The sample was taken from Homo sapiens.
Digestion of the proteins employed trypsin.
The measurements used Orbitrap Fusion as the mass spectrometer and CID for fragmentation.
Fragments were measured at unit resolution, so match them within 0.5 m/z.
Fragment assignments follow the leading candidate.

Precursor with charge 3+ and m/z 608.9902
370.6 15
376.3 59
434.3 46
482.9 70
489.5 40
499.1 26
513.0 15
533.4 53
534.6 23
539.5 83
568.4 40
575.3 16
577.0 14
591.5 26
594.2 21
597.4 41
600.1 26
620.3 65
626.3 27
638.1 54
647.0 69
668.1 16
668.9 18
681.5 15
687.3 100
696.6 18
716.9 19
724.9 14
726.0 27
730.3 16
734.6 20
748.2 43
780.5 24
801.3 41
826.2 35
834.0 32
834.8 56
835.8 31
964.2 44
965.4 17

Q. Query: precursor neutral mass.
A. The calculation (m/z − 1.00728) × 3 returns 1823.949 Da.

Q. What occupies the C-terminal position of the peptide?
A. The residue is arginine (R).

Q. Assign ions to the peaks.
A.
m/z 434.3: y3 +C[Carbamidomethyl]VR
m/z 533.4: y4 +V
m/z 620.3: y5 +S
m/z 748.2: y6 +Q
m/z 513.0: y8²⁺ +YL
m/z 577.0: y9²⁺ +E
m/z 575.3: b3 +[TMT6plex]-MIT
m/z 801.3: b5 +PE
m/z 482.9: b6²⁺ +Y
m/z 539.5: b7²⁺ +L
m/z 647.0: b9²⁺ +QS
m/z 696.6: b10²⁺ +V
m/z 826.2: b12²⁺ +C[Carbamidomethyl]V
m/z 594.2: b8-H2O²⁺
m/z 638.1: b9-H2O²⁺
m/z 687.3: b10-H2O²⁺

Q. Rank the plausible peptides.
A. [TMT6plex]-MITPEYLQSVC[Carbamidomethyl]VR
ID confidence: 0.99
Not ruled out: n/a